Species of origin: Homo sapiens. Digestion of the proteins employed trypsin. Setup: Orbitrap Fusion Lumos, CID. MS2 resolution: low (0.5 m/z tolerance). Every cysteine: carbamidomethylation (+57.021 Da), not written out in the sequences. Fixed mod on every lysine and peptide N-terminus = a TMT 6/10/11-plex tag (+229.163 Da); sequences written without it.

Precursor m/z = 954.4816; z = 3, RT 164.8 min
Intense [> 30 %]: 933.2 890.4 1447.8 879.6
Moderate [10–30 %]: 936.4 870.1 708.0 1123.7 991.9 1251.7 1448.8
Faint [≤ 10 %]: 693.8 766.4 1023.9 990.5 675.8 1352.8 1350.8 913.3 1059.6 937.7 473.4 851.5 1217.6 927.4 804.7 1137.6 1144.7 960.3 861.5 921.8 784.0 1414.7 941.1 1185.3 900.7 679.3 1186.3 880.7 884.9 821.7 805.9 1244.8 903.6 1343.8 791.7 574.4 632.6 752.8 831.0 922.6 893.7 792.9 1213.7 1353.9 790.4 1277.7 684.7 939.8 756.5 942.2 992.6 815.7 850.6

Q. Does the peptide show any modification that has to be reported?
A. Yes. Present: oxidation on M8.

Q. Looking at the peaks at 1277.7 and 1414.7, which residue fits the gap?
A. With a residue mass of 137.1, histidine (H) matches the gap of 137.0.

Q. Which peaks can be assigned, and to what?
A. 903.6 [y8], 990.5 [y9], 1137.6 [y10], 1251.7 [y11], 1350.8 [y12], 675.8 [y12^2], 1447.8 [y13], 792.9 [y14^2], 821.7 [y15^2], 870.1 [y16^2], 991.9 [y18^2], 679.3 [b4], 766.4 [b5], 879.6 [b6], 1277.7 [b10], 1414.7 [b11], 708.0 [b11^2], 756.5 [b12^2], 936.4 [b15^2], 1023.9 [b17^2], 1244.8 [b21^2], 693.8 [y19-H2O^3 or y19-NH3^3], 1123.7 [b8 or b19^2], 880.7 [b6 13C], 1448.8 [y13 13C]

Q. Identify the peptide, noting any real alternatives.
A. GFNMSIPM(+15.99)PGHPVNFSSVTLEQAR - firm

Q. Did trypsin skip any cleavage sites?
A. No missed sites.

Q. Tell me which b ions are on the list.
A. b4, b5, b6, b10, b11, b12, b15, b17 and b21.

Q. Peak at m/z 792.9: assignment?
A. m/z 792.9 represents y14^2, namely the last 14 residues (HPVNFSSVTLEQAR), charge 2+.